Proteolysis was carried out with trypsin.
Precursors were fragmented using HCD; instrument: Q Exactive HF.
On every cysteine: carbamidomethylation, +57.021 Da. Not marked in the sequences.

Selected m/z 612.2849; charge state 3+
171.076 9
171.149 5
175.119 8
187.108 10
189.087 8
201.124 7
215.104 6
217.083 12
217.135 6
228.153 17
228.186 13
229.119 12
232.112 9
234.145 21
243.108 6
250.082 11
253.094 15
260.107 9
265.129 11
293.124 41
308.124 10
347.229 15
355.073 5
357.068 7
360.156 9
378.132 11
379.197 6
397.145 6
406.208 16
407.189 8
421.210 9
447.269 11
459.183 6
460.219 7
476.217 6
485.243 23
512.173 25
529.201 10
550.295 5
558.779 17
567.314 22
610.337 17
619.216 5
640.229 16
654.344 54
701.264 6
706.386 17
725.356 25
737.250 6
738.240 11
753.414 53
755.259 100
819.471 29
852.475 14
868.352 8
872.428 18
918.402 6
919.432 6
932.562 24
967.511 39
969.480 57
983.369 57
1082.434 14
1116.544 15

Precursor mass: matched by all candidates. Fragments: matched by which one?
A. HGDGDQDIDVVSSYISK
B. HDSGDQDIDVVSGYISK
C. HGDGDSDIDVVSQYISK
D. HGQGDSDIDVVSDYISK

B
Ion types: b and y; matched: 2 for A, 15 for B, 2 for C and 3 for D.

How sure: firm
Peak assignments:
mz,ion
187.108,internal-VS
201.124,internal-IS
215.104,internal-DV
229.119,internal-DI
234.145,y2
253.094,b2
308.124,internal-SGY
347.229,y3
378.132,b7++
397.145,b4
407.189,internal-VSGY
421.210,internal-SGYI
512.173,b5
567.314,y5
640.229,b6
654.344,y6
737.250,b7-H2O
738.240,b7-NH3
753.414,y7
755.259,b7
852.475,y8
967.511,y9
983.369,b9
1082.434,b10